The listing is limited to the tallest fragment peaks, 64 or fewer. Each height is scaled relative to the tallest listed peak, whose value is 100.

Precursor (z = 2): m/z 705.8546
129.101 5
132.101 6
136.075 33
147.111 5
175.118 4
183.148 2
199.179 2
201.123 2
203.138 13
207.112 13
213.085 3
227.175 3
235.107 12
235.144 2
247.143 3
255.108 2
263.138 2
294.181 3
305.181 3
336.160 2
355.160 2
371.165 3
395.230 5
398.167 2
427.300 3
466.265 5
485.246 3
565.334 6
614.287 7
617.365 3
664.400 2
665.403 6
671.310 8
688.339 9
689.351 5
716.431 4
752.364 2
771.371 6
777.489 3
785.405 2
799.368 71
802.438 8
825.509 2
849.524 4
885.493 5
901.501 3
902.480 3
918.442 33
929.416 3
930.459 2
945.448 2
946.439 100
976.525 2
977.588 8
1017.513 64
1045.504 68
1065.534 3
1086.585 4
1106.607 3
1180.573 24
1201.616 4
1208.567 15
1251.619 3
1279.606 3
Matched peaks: 132.101 y1, 136.075 immonium Y, 203.138 y2, 207.112 int YA-CO, 235.107 int YA, 235.144 int VY-CO, 247.143 int FV, 255.108 b2-NH3, 263.138 int VY, 336.160 b6++, 485.246 b4, 614.287 b5, 671.310 b6, 771.371 a7, 799.368 b7, 918.442 a8, 929.416 b8-NH3, 946.439 b8, 1017.513 a9, 1045.504 b9, 1180.573 a10, 1208.567 b10, 1279.606 b11
Likeliest peptide: DRVNEGQFVYAL
Chance of being right: 99%
Other possibilities: none
Mods: none
Chemical formula: C63H95N17O20
Error: +0.5 ppm
Matched intensity: 77%
Cleavage: one end was not made by the enzyme

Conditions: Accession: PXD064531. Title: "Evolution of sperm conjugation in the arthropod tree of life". Recorded for this sample: organism: Cuerna striata; material: spermatostyles (pooled from several males); extract: SDS-PAGE gel slice, in-gel tryptic digest; fraction: gel slice 2. The digestion used trypsin. The instrument used was Orbitrap Fusion Lumos.